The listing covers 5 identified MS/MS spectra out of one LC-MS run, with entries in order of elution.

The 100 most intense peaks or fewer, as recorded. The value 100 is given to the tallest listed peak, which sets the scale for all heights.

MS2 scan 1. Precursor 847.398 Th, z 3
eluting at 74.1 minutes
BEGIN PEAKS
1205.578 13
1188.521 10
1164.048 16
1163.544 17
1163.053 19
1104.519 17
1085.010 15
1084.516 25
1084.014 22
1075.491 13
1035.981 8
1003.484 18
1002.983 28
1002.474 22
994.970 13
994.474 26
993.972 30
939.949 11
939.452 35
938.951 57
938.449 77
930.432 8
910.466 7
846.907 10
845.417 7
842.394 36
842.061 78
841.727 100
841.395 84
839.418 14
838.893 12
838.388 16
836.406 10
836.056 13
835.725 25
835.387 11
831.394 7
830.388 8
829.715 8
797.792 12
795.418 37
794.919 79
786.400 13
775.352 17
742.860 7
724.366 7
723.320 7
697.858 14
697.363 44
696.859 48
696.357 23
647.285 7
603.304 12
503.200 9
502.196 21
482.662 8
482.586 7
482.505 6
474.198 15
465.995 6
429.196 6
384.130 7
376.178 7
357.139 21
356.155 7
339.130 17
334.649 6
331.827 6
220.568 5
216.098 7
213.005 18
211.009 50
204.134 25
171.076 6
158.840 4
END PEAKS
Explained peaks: precursor-18(3+) isotope = 841.727, precursor-18(3+) = 841.395, precursor-18(3+) 2nd isotope = 842.061, y18(2+) = 938.449, y18(2+) isotope = 938.951, precursor-18(3+) 3rd isotope = 842.394, y18(2+) 2nd isotope = 939.452, y19-17(2+) = 993.972, y19(2+) isotope = 1002.983, y19-17(2+) isotope = 994.474, y20(2+) isotope = 1084.516, y2 = 204.134, y19(2+) = 1002.474, y20(2+) = 1084.014, b4-17 = 357.139, y22(2+) = 1163.053, y19(2+) 2nd isotope = 1003.484, y8 = 775.352, y11 = 1104.519, y20(2+) 2nd isotope = 1085.010, y12 = 1205.578, y20-17(2+) = 1075.491, y19-17(2+) 2nd isotope = 994.970, y6 = 603.304, y18(2+) 3rd isotope = 939.949, y16-18(2+) = 836.406, b23-18(2+) = 1188.521, y4 = 376.178, b4-18 = 356.155, b6-18 = 647.285, y14(2+) = 724.366, b2 = 216.098, y16(2+) = 845.417, int(GEEI) = 429.196
Putative peptide: QSGTYQGEEILETSNKGDINGDGK
Estimated confidence: confident, 99%

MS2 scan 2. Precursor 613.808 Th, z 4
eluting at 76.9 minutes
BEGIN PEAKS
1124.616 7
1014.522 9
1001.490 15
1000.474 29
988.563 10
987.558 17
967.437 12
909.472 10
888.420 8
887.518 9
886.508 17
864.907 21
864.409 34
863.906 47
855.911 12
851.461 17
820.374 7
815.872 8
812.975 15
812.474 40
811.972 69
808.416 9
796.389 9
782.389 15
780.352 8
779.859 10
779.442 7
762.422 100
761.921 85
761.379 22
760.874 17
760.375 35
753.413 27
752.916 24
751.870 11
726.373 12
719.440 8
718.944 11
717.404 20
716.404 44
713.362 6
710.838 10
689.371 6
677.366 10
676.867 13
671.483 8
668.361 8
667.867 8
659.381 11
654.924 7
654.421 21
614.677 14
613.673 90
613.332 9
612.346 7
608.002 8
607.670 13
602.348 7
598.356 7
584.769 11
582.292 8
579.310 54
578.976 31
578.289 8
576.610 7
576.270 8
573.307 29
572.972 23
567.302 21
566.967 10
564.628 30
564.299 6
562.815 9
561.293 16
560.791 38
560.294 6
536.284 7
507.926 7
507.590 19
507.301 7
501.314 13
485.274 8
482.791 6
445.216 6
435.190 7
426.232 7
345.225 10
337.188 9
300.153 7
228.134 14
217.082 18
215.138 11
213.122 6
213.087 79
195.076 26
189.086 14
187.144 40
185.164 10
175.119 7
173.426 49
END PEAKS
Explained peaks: y7-18 = 762.422, y15(2+) = 863.906, b11-17(2+) = 560.791, y15(2+) isotope = 864.409, y15(2+) 2nd isotope = 864.907, b11-17(2+) isotope = 561.293, y8 = 909.472, y13(2+) = 779.859, y15(3+) = 576.270, b5 = 485.274, y1 = 175.119, b6 = 598.356, y4 = 507.301, b11-18(2+) = 560.294
Putative peptide: AKGVELQPAENDYQESSVFGKR
Estimated confidence: fairly confident, 90%

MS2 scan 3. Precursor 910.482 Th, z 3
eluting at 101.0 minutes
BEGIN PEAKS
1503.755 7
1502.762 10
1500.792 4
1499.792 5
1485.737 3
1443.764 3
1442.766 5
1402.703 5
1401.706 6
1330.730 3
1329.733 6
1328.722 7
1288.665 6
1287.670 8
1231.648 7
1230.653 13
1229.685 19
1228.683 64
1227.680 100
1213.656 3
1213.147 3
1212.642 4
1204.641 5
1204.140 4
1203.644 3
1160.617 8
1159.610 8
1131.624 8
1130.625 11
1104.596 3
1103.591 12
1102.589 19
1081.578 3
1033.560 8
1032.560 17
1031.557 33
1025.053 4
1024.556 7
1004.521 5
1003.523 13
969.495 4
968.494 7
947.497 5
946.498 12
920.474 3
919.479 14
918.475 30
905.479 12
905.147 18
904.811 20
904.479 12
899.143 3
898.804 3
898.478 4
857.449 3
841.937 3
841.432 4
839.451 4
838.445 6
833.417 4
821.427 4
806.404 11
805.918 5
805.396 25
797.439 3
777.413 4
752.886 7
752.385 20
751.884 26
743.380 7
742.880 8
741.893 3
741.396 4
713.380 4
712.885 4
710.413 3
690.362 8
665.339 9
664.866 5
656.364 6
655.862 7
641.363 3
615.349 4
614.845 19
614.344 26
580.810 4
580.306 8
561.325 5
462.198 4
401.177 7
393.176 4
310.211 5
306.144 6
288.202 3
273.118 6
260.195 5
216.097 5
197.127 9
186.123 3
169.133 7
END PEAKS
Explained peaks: y11 = 1227.680, y11 isotope = 1228.683, y9 = 1031.557, y8 = 918.475, y11(2+) = 614.344, b17(2+) = 751.884, y7 = 805.396, precursor-18(3+) isotope = 904.811, b17(2+) isotope = 752.385, y11 2nd isotope = 1229.685, y11(2+) isotope = 614.845, b12 = 1102.589, precursor-18(3+) 2nd isotope = 905.147, y9 isotope = 1032.560, y8 isotope = 919.479, b11 = 1003.523, b14 = 1230.653, precursor-18(3+) 3rd isotope = 905.479, b10 = 946.498, b12 isotope = 1103.591, precursor-18(3+) = 904.479, y7 isotope = 806.404, y10 = 1130.625, b17 = 1502.762, int(PV) = 197.127, y6 = 690.362, y10 isotope = 1131.624, b17-18(2+) = 742.880, b13(2+) = 580.306, y9 2nd isotope = 1033.560, b15 = 1287.670, y24-17(2+) = 1160.617, b13 = 1159.610, b17-18(2+) isotope = 743.380, y12 = 1328.722, b17(2+) 2nd isotope = 752.886, y12-18(2+) = 655.862, b14 isotope = 1231.648, b17 isotope = 1503.755, y21-17(2+) = 1024.556, int(PV-28) = 169.133, int(GNT) = 273.118, b3 = 306.144, y12 isotope = 1329.733, y12-18(2+) isotope = 656.364, b15 isotope = 1288.665, b16 = 1401.706, y16-17(2+) = 805.918, b11 isotope = 1004.521, b16 isotope = 1402.703, int(PVI) = 310.211, y2 = 260.195, int(NT) = 216.097, b10 isotope = 947.497, y12(2+) = 664.866, y14 = 1499.792, y13 = 1442.766, y5 = 561.325, y25-18(2+) 2nd isotope = 1204.641, y13-17(2+) = 713.380, y11(2+) 2nd isotope = 615.349, y14 isotope = 1500.792, y13-18(2+) = 712.885, y21-17(2+) isotope = 1025.053, b4 = 393.176, y25(2+) = 1212.642, b5-18 = 462.198, b9 = 833.417, b13(2+) isotope = 580.810, y25-18(2+) isotope = 1204.140, b19-17(2+) = 841.432, y14-18(2+) = 741.396, y15-17(2+) = 777.413, y25(2+) isotope = 1213.147, y25-18(2+) = 1203.644, b19-17(2+) isotope = 841.937, b17-17 = 1485.737, b12 2nd isotope = 1104.596, y13 isotope = 1443.764, y25(2+) 2nd isotope = 1213.656, y12 2nd isotope = 1330.730, int(GK) = 186.123, y8 2nd isotope = 920.474, y14-18(2+) isotope = 741.893
Putative peptide: AAYSSGKPALGVGAGNTPVIIDETAEIK
Estimated confidence: confident, 99%

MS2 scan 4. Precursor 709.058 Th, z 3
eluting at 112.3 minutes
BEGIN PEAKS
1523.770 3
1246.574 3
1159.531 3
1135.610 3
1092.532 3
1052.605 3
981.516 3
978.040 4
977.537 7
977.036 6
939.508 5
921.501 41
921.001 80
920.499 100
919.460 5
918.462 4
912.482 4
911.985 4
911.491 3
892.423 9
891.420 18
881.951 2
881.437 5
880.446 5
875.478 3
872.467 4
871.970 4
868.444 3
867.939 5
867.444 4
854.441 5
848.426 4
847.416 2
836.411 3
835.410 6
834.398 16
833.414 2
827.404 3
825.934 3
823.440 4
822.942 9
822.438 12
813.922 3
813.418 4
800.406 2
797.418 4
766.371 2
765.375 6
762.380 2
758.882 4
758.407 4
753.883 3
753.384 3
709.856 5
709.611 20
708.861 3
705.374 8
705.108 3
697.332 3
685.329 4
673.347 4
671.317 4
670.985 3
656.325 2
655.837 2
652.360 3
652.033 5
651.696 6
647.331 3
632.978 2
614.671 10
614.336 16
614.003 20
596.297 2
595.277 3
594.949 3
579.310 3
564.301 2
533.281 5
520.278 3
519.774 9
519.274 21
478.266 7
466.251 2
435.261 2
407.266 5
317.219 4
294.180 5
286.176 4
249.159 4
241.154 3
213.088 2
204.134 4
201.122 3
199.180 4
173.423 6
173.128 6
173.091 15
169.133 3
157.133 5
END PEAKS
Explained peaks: y18(2+) = 920.499, y18(2+) isotope = 921.001, y18(2+) 2nd isotope = 921.501, y18(3+) = 614.003, y18(3+) isotope = 614.336, b2 = 173.091, y16(2+) = 822.438, y18(3+) 2nd isotope = 614.671, y16(2+) isotope = 822.942, y7 = 705.374, y19(2+) isotope = 977.537, y19(3+) = 651.696, y19(2+) = 977.036, y19(3+) isotope = 652.033, y18-17(2+) = 911.985, y17(2+) isotope = 872.467, y2 = 204.134, y17(2+) = 871.970, b3 = 286.176, y15(2+) = 758.407, y3 = 317.219, y19(2+) 2nd isotope = 978.040, y16(2+) 2nd isotope = 823.440, y18-17(2+) isotope = 912.482, y18-18(2+) = 911.491, b20-17(2+) = 981.516, y9 = 875.478
Putative peptide: TAIPVQNALRDAGITASELGK
Estimated confidence: fairly confident, 90%

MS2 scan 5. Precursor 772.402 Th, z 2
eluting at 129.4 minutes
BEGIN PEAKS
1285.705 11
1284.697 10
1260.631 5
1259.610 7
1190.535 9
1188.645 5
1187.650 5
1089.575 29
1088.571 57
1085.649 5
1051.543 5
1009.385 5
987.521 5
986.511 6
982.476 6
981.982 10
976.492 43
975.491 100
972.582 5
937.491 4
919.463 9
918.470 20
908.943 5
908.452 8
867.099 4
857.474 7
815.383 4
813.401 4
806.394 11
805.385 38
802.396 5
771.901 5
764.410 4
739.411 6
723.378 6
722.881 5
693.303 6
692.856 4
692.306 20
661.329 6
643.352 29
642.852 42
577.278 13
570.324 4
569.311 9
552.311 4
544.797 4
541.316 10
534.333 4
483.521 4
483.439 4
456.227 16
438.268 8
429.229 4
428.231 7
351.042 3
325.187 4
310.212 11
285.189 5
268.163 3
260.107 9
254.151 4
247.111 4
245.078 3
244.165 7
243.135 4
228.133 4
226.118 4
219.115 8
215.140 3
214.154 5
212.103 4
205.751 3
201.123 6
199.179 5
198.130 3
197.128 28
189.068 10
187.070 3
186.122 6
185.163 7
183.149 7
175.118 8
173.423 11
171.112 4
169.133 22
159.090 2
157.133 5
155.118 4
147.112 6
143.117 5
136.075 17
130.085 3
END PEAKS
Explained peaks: y9 = 975.491, y10 = 1088.571, y9 isotope = 976.492, y12(2+) = 642.852, y7 = 805.385, y10 isotope = 1089.575, y12(2+) isotope = 643.352, int(PV) = 197.128, int(PV-28) = 169.133, y8 = 918.470, y6 = 692.306, b5 = 456.227, y5 = 577.278, int(PVI) = 310.212, y12 isotope = 1285.705, y7 isotope = 806.394, b2 = 189.068, a6 = 541.316, y12 = 1284.697, b6 = 569.311, b3 = 260.107, y1 = 175.118, a5 = 428.231, b8 = 739.411, y6 isotope = 693.303, int(IG-28) = 143.117, y11 = 1187.650, y11 isotope = 1188.645, int(GAPV) = 325.187, y10(2+) = 544.797, int(GAP) = 226.118, int(IG) = 171.112, int(PV) isotope = 198.130, int(APV) = 268.163
Putative peptide: MGAPVIGLIDC[+58.0055]AGLR
Estimated confidence: fairly confident, 90%

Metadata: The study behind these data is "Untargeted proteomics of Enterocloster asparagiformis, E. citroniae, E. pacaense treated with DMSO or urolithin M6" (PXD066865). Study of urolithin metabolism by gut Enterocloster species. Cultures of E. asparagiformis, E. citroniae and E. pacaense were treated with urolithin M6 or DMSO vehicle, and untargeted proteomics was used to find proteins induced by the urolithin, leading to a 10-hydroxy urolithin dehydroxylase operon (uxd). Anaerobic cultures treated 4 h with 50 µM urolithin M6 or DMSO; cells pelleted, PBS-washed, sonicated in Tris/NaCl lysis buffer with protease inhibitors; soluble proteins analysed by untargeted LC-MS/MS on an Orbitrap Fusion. Conditions of this sample: material: cell lysate; treatment: vehicle (DMSO); time: 4 h. Proteolytic enzyme: trypsin. Spectrometer: Orbitrap Fusion.